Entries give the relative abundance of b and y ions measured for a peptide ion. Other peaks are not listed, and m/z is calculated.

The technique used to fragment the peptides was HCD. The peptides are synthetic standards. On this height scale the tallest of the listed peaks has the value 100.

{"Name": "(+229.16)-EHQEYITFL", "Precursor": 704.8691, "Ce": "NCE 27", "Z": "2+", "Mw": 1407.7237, "peakList": {"279.170": [26, "y2"], "377.190": [28, "b4 2+"], "380.218": [13, "y3"], "458.722": [100, "b5 2+"], "493.302": [2, "y4"], "496.272": [7, "b2"], "515.264": [48, "b6 2+"], "565.788": [57, "b7 2+"], "624.330": [5, "b3"], "639.322": [11, "b8 2+"], "753.373": [11, "b4"], "916.436": [13, "b5"], "1029.520": [23, "b6"], "1130.568": [8, "b7"]}}

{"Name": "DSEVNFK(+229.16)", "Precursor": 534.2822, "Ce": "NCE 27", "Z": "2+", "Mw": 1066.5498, "peakList": {"203.066": [10, "b2"], "332.109": [50, "b3"], "368.731": [3, "y4 2+"], "376.276": [67, "y1"], "431.177": [16, "b4"], "523.344": [46, "y2"], "545.220": [4, "b5"], "637.387": [100, "y3"], "692.289": [4, "b6"], "736.456": [22, "y4"]}}

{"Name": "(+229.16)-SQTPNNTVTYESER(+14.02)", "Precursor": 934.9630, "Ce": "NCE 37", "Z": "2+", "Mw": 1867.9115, "peakList": {"189.135": [77, "y1"], "317.202": [50, "b1"], "318.177": [5, "y2"], "405.209": [33, "y3"], "445.261": [88, "b2"], "534.252": [8, "y4"], "546.308": [100, "b3"], "697.315": [13, "y5"], "757.404": [16, "b5"], "798.363": [22, "y6"], "871.447": [21, "b6"], "897.431": [16, "y7"], "972.495": [19, "b7"], "998.479": [13, "y8"], "1071.563": [14, "b8"], "1112.522": [9, "y9"], "1172.611": [13, "b9"], "1226.565": [7, "y10"], "1323.618": [94, "y11"], "1424.665": [18, "y12"], "1464.717": [6, "b11"], "1552.724": [13, "y13"], "1680.791": [9, "b13"]}}

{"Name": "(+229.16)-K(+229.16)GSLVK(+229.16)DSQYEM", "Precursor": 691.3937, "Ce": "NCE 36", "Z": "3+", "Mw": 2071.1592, "peakList": {"150.058": [55, "y1"], "279.101": [15, "y2"], "294.218": [30, "b1 2+"], "322.728": [20, "b2 2+"], "366.244": [75, "b3 2+"], "422.786": [65, "b4 2+"], "442.164": [10, "y3"], "472.321": [100, "b5 2+"], "587.428": [20, "b1"], "650.950": [25, "b6 2+"], "708.463": [75, "b7 2+"], "731.482": [10, "b3"], "751.979": [30, "b8 2+"], "816.008": [75, "b9 2+"], "844.566": [10, "b4"], "897.540": [15, "b10 2+"], "943.634": [10, "b5"], "962.061": [10, "b11 2+"], "1129.540": [10, "y7"], "1228.608": [5, "y8"]}}

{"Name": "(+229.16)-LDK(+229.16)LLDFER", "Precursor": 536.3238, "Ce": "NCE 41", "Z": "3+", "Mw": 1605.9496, "peakList": {"175.119": [70, "y1"], "226.119": [2, "y3 2+"], "304.162": [4, "y2"], "343.254": [9, "b1"], "408.273": [18, "b3 2+"], "451.230": [77, "y3"], "458.281": [29, "b2"], "464.815": [23, "b4 2+"], "521.357": [11, "b5 2+"], "566.257": [9, "y4"], "575.345": [19, "y7 2+"], "578.871": [100, "b6 2+"], "632.859": [7, "y8 2+"], "652.405": [7, "b7 2+"], "679.341": [6, "y5"], "716.926": [13, "b8 2+"], "792.425": [6, "y6"], "1149.683": [1, "y7"]}}

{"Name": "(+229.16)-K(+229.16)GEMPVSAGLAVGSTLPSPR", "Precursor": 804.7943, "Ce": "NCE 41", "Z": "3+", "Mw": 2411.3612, "peakList": {"175.119": [14, "y1"], "272.172": [14, "y2"], "322.728": [10, "b2 2+"], "359.204": [5, "y3"], "387.250": [93, "b3 2+"], "452.770": [79, "b4 2+"], "456.257": [31, "y4"], "457.259": [6, "y9 2+"], "501.296": [54, "b5 2+"], "550.831": [49, "b6 2+"], "569.341": [11, "y5"], "587.428": [7, "b1"], "594.347": [58, "b7 2+"], "629.865": [29, "b8 2+"], "644.450": [5, "b2"], "658.376": [100, "b9 2+"], "670.388": [8, "y6"], "714.918": [21, "b10 2+"], "750.436": [16, "b11 2+"], "757.420": [11, "y7"], "773.492": [27, "b3"], "814.442": [48, "y8"], "904.533": [27, "b4"], "913.510": [28, "y9"], "984.547": [25, "y10"], "1097.631": [6, "y11"], "1154.653": [14, "y12"], "1225.690": [8, "y13"], "1312.722": [17, "y14"], "1315.744": [5, "b9"]}}

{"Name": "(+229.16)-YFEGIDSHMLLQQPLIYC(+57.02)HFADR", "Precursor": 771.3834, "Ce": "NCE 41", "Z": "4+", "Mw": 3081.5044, "peakList": {"175.119": [45, "y1"], "181.095": [7, "y3 2+"], "290.146": [5, "y2"], "323.159": [6, "y5 2+"], "361.183": [9, "y3"], "393.234": [13, "b1"], "403.174": [6, "y6 2+"], "484.706": [5, "y7 2+"], "508.251": [28, "y4"], "540.302": [10, "b2"], "589.788": [100, "b8 2+"], "645.310": [22, "y5"], "646.316": [13, "y10 2+"], "655.308": [84, "b9 2+"], "669.345": [17, "b3"], "711.850": [77, "b10 2+"], "726.366": [28, "b4"], "768.392": [32, "b11 2+"], "805.341": [26, "y6"], "832.421": [20, "b12 2+"], "839.450": [11, "b5"], "896.451": [6, "b13 2+"], "954.477": [43, "b6"], "968.404": [44, "y7"], "1041.509": [43, "b7"], "1081.488": [20, "y8"], "1178.568": [4, "b8"], "1194.572": [7, "y9"], "1291.625": [16, "y10"]}}